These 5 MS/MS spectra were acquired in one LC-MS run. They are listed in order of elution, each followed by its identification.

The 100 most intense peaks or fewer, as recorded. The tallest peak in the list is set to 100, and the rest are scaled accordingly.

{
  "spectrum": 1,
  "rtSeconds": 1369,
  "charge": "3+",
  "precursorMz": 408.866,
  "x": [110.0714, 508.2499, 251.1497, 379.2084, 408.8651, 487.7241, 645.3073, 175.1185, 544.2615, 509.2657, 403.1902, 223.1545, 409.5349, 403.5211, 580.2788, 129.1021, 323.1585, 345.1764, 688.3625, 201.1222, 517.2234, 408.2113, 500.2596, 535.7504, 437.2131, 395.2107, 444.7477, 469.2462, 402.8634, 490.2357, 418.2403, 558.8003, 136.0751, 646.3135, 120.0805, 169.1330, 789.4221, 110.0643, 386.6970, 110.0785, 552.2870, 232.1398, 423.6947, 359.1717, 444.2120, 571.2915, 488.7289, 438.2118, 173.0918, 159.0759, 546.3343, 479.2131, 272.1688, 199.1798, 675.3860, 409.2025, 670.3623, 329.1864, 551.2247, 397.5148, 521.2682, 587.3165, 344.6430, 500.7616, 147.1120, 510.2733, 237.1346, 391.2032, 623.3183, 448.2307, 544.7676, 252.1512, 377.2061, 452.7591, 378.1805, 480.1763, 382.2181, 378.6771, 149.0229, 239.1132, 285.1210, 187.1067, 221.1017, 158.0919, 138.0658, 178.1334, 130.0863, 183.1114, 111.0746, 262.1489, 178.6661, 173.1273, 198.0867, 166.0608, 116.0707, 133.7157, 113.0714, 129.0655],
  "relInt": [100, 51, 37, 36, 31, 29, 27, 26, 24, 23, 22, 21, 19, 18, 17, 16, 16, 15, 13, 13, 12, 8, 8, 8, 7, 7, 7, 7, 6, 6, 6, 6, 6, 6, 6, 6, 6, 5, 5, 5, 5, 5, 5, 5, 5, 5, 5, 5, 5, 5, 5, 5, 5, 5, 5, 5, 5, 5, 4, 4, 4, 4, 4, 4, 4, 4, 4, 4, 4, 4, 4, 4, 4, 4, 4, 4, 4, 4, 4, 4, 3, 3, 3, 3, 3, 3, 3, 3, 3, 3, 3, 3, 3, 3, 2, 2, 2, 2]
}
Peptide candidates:
  HLSNQHEFGR, very high
Chemical formula: C52H77N19O16 | Precursor neutral mass: 1223.576 Da | Residues whose order the peaks leave open: N4-Q5
Assignments: imm. H = 110.0714, imm. H 13C = 111.0746, imm. F = 120.0805, y1-NH3 = 158.0919, LS-CO internal = 173.1273, y1 = 175.1185, LS-H2O internal = 183.1114, LS internal = 201.1222, a2 = 223.1545, y2 = 232.1398, b2 = 251.1497, b2 13C = 252.1512, y5^2 = 323.1585, b6^2 = 359.1717, y6-H2O^2 = 378.1805, y6-NH3^2 = 378.6771, y3 = 379.2084, p-H2O^3 = 402.8634, p-NH3^3 = 403.1902, p-NH3^3 13C = 403.5211, p^3 = 408.8651, p^3 13C = 409.2025, b7^2 = 423.6947, y7^2 = 444.2120, y8-NH3^2 = 479.2131, y8^2 = 487.7241, y4-H2O = 490.2357, y4 = 508.2499, b9-NH3^2 = 517.2234, y9-NH3^2 = 535.7504, y9^2 = 544.2615, y9^2 13C = 544.7676, a5 = 552.2870, b5 = 580.2788, y5 = 645.3073, y5 13C = 646.3135

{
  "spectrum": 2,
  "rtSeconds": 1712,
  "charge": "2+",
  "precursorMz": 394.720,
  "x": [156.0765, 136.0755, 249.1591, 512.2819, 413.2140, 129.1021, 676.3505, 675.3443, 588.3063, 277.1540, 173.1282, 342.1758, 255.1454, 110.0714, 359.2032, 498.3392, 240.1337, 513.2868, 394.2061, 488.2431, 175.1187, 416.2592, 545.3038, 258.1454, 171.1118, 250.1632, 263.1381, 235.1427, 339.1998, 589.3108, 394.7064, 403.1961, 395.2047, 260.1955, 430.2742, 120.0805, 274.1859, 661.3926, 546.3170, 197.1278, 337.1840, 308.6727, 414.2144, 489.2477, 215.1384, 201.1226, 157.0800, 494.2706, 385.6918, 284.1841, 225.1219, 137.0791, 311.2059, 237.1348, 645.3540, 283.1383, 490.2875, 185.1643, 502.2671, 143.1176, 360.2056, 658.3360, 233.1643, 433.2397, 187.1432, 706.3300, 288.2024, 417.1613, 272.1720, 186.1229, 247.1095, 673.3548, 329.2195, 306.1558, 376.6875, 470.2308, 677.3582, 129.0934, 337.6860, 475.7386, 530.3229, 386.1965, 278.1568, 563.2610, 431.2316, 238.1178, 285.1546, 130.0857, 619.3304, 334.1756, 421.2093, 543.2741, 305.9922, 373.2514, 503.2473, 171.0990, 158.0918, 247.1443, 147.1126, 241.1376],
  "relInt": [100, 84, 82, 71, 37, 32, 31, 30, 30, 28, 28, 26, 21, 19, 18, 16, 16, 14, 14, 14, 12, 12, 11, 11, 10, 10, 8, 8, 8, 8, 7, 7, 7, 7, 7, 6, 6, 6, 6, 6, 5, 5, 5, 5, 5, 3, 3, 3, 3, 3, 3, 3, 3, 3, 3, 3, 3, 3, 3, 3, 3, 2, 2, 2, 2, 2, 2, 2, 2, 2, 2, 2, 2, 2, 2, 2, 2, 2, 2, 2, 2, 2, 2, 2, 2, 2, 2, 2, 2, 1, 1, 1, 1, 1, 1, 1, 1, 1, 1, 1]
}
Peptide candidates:
  IYVASVH, very high
Chemical formula: C37H57N9O10 | Precursor neutral mass: 787.425 Da | Residues whose order the peaks leave open: none
Assignments: imm. H = 110.0714, imm. Y = 136.0755, imm. Y 13C = 137.0791, VA-CO internal = 143.1176, y1 = 156.0765, y1 13C = 157.0800, VA internal = 171.1118, YV-CO internal = 235.1427, y2-H2O = 237.1348, VAS-H2O internal = 240.1337, VAS-H2O internal 13C = 241.1376, a2 = 249.1591, a2 13C = 250.1632, y2 = 255.1454, VAS internal = 258.1454, YV internal = 263.1381, b2 = 277.1540, b2 13C = 278.1568, YVA internal = 334.1756, y3 = 342.1758, y4-H2O = 395.2047, y4 = 413.2140, y4 13C = 414.2144, YVAS internal = 421.2093, y5-H2O = 494.2706, y5 = 512.2819, y5 13C = 513.2868, y6 = 675.3443

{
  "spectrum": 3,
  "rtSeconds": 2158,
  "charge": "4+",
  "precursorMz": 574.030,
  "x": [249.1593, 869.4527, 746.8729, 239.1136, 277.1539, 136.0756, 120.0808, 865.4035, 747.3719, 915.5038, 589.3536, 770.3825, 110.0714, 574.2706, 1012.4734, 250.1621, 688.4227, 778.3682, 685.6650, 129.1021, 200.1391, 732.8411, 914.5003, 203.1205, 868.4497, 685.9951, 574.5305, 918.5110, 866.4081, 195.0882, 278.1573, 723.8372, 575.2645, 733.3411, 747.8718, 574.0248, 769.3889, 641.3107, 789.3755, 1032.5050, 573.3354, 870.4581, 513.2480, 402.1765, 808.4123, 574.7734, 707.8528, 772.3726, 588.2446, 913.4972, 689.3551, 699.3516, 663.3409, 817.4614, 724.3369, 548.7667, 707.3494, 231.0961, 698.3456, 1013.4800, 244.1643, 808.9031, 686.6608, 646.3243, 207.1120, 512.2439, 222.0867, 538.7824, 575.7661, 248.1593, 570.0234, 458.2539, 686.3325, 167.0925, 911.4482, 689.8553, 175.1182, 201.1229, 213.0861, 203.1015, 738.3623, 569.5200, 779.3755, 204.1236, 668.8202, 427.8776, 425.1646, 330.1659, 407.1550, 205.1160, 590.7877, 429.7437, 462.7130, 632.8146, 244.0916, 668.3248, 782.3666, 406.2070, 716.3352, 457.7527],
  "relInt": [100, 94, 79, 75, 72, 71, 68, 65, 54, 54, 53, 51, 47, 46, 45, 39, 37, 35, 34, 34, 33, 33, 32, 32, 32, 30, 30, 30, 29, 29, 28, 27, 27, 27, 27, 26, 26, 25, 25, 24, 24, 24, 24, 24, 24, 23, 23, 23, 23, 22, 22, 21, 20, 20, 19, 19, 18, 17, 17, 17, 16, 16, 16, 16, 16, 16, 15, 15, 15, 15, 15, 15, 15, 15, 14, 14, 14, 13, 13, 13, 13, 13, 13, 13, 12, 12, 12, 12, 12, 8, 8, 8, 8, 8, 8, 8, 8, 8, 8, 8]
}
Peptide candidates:
  THYADKIESVHFSDQFSGPK, high
Chemical formula: C103H149N27O33 | Precursor neutral mass: 2292.091 Da | Residues whose order the peaks leave open: A4-D5, S9-H11, Q15-G18, P19-K20
Assignments: imm. H = 110.0714, imm. F = 120.0808, y1-H2O = 129.1021, imm. Y = 136.0756, b2 = 239.1136, y2 = 244.1643, IES internal = 330.1659, b3 = 402.1765, b7-H2O^2 = 406.2070, b11^3 = 427.8776, y19^4 = 548.7667, p-H2O^4 = 569.5200, p^4 = 574.0248, p^4 13C = 574.2706, b5 = 588.2446, b11^2 = 641.3107, y6-NH3 = 646.3243, y6 = 663.3409, y12^2 = 668.3248, y12^2 13C = 668.8202, y18^3 = 685.6650, y18^3 13C = 685.9951, y18^3 13C2 = 686.3325, y18^3 13C3 = 686.6608, b6 = 716.3352, y13-H2O^2 = 723.8372, y13-H2O^2 13C = 724.3369, y13^2 = 732.8411, y13^2 13C = 733.3411, y7 = 778.3682, y7 13C = 779.3755, y14^2 = 789.3755, y8 = 865.4035, y8 13C = 866.4081, y9 = 1012.4734, y9 13C = 1013.4800

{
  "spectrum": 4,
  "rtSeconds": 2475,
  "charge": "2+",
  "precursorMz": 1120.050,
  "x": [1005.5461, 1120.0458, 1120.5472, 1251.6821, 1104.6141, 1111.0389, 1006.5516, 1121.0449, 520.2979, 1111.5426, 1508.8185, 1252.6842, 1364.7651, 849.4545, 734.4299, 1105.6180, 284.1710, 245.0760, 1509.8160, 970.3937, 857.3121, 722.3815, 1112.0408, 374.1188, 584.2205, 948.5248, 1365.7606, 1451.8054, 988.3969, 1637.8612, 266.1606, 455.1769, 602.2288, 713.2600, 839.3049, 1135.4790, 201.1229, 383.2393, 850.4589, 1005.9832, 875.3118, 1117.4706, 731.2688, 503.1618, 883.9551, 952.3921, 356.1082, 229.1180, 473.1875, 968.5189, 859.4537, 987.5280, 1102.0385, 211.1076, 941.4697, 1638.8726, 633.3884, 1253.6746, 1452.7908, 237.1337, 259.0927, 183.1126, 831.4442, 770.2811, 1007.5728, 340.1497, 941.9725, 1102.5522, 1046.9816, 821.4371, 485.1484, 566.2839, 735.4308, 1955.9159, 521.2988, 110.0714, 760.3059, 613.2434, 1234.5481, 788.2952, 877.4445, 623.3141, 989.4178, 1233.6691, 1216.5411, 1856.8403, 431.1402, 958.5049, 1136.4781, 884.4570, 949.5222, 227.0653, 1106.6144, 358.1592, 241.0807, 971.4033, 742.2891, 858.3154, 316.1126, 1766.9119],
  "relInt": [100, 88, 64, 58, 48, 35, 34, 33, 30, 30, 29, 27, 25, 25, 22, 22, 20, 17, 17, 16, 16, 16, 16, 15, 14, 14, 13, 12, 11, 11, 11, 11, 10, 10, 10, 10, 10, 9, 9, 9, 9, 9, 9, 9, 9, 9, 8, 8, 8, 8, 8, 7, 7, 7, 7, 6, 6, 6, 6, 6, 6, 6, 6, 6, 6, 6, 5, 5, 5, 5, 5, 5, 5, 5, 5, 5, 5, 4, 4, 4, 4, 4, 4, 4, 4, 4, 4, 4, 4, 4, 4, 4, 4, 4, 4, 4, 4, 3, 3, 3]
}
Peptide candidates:
  EVEDEEGSLFVGVDTIHVHK, very high
Chemical formula: C98H151N25O35 | Precursor neutral mass: 2238.085 Da | Residues whose order the peaks leave open: E1-V2
Assignments: imm. H = 110.0714, a2 = 201.1229, b2-H2O = 211.1076, ED-H2O internal = 227.0653, b2 = 229.1180, HV internal = 237.1337, EE-H2O internal = 241.0807, ED internal = 245.0760, EE internal = 259.0927, y2-H2O = 266.1606, y2 = 284.1710, EEG internal = 316.1126, b3-H2O = 340.1497, EDE-H2O internal = 356.1082, b3 = 358.1592, EDE internal = 374.1188, y3 = 383.2393, DEEG internal = 431.1402, b4-H2O = 455.1769, b4 = 473.1875, EDEE internal = 503.1618, y4 = 520.2979, y4 13C = 521.2988, b5-H2O = 584.2205, b5 = 602.2288, y5 = 633.3884, b6-H2O = 713.2600, b6 = 731.2688, y6 = 734.4299, y6 13C = 735.4308, b7-H2O = 770.2811, b7 = 788.2952, y7-H2O = 831.4442, y7 = 849.4545, y7 13C = 850.4589, b8-H2O = 857.3121, b8-H2O 13C = 858.3154, y16^2 = 883.9551, y16^2 13C = 884.4570, y17^2 = 941.4697, y17^2 13C = 941.9725, y8 = 948.5248, y8 13C = 949.5222, b9-H2O = 970.3937, b9-H2O 13C = 971.4033, y9-H2O = 987.5280, y9 = 1005.5461, y18^2 = 1005.9832, y9 13C = 1006.5516, b19^2 = 1046.9816, y10 = 1104.6141, y10 13C = 1105.6180, y10 13C2 = 1106.6144, p-H2O^2 = 1111.0389, p-H2O^2 13C = 1111.5426, p-H2O^2 13C2 = 1112.0408, b10-H2O = 1117.4706, p^2 = 1120.0458, p^2 13C = 1120.5472, p^2 13C2 = 1121.0449, b10 = 1135.4790, b10 13C = 1136.4781, b11-H2O = 1216.5411, y11-H2O = 1233.6691, b11 = 1234.5481, y11 = 1251.6821, y11 13C = 1252.6842, y12 = 1364.7651, y12 13C = 1365.7606, y13 = 1451.8054, y14 = 1508.8185, y14 13C = 1509.8160, y15 = 1637.8612, y15 13C = 1638.8726, y16 = 1766.9119, b17 = 1856.8403, b18 = 1955.9159

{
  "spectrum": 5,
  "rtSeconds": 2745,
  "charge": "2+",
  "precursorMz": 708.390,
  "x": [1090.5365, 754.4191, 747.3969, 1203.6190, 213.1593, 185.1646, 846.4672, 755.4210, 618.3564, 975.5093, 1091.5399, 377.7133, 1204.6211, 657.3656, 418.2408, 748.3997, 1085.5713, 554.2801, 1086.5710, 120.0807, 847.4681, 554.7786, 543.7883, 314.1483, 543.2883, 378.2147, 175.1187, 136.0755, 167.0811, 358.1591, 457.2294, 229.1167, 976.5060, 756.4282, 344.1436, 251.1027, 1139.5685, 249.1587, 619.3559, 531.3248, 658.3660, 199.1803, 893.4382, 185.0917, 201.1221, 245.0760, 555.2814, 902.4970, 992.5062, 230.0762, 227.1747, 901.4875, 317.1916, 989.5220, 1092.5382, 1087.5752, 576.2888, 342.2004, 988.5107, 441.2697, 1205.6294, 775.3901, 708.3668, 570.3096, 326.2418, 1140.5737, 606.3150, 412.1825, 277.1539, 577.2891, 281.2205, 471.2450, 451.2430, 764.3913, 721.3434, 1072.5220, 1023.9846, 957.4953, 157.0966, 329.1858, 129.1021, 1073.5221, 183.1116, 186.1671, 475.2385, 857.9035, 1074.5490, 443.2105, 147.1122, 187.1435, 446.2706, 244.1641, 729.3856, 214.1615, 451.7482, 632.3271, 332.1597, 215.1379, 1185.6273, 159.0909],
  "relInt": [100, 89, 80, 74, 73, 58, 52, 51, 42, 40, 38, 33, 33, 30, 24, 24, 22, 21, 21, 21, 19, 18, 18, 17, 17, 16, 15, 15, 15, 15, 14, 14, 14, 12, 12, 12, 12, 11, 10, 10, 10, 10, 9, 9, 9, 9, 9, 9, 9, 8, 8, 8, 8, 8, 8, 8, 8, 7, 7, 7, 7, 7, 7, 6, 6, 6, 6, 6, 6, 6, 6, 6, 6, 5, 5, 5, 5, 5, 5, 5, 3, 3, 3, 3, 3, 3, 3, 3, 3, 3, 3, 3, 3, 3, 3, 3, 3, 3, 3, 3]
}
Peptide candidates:
  VLIDEVESLTAAR, very high
Chemical formula: C61H106N16O22 | Precursor neutral mass: 1414.765 Da | Residues whose order the peaks leave open: V1-L2
Assignments: y1 = 175.1187, SL-H2O internal = 183.1116, a2 = 185.1646, a2 13C = 186.1671, LT-CO internal = 187.1435, LI-CO internal = 199.1803, SL internal = 201.1221, b2 = 213.1593, b2 13C = 214.1615, LT internal = 215.1379, LI internal = 227.1747, ID internal = 229.1167, DE internal = 245.0760, y3 = 317.1916, b3 = 326.2418, LID internal = 342.2004, DEV internal = 344.1436, IDE internal = 358.1591, y4 = 418.2408, b4 = 441.2697, IDEV internal = 457.2294, LIDE internal = 471.2450, y5 = 531.3248, b5 = 570.3096, y6 = 618.3564, y6 13C = 619.3559, y7-H2O = 729.3856, y7 = 747.3969, y7 13C = 748.3997, y8 = 846.4672, y8 13C = 847.4681, y9-H2O = 957.4953, y9 = 975.5093, y9 13C = 976.5060, y10-H2O = 1072.5220, y10-H2O 13C = 1073.5221, y10 = 1090.5365, y10 13C = 1091.5399, y10 13C2 = 1092.5382, y11 = 1203.6190, y11 13C = 1204.6211, y11 13C2 = 1205.6294

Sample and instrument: The material is from Homo sapiens. Precursor fragmentation: HCD.